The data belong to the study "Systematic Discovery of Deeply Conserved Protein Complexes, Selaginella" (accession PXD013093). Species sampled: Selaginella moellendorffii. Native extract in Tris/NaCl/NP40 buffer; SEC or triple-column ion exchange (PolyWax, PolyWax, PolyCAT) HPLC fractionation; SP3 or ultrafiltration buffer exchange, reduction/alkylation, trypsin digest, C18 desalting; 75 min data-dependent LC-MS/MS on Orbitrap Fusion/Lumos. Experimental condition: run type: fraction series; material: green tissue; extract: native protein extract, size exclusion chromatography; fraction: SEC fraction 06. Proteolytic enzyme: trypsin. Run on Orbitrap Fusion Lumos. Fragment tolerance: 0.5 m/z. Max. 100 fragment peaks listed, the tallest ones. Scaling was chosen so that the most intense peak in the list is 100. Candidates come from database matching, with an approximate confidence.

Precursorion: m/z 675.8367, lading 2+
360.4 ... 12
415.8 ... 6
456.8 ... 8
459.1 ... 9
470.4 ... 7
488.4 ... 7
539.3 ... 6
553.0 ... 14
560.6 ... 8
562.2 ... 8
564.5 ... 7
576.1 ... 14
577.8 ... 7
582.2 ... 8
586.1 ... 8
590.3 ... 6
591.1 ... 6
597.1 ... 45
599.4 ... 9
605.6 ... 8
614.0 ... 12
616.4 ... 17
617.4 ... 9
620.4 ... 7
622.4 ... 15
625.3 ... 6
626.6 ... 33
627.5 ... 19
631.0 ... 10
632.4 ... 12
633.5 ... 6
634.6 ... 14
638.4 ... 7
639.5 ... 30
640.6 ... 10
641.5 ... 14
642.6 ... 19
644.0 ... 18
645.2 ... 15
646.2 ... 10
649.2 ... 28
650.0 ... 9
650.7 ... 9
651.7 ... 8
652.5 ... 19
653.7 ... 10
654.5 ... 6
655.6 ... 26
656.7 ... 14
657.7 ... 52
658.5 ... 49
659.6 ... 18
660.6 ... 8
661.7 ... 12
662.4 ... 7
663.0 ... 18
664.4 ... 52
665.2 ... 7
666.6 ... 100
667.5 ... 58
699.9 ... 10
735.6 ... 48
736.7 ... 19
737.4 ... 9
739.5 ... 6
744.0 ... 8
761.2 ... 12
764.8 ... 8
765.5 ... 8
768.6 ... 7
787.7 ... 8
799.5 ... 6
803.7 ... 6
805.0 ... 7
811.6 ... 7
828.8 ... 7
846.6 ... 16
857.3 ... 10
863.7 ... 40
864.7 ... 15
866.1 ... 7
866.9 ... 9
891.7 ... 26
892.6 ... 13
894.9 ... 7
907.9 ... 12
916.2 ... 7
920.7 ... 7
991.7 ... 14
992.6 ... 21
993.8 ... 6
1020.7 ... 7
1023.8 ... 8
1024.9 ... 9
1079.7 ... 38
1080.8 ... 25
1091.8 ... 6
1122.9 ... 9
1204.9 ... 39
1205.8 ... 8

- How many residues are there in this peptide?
  14 residues in total.

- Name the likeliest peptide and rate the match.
  SAISEQGGGGFNVK [99%]

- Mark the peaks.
    360.4 y3 +NVK
  564.5 y5 +GF
  735.6 y8 +GGG
  863.7 y9 +Q
  992.6 y10 +E
  1079.7 y11 +S
  597.1 y12^2 +I
  488.4 b5
  616.4 b6 +Q
  787.7 b9 +GGG
  991.7 b11 +GF
  1204.9 b13 +NV
  846.6 y9-NH3
  470.4 b5-H2O
  599.4 b6-NH3
  655.6 b7-H2O
  666.6 precursor-H2O^2
  617.4 b6 13C
  656.7 b7-H2O 13C
  736.7 y8 13C
  864.7 y9 13C
  993.8 y10 13C
  1080.8 y11 13C
  1205.8 b13 13C

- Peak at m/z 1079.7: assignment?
  The peak at m/z 1079.7 is the ion y11, which here means the last 11 residues (SEQGGGGFNVK), charge 1+.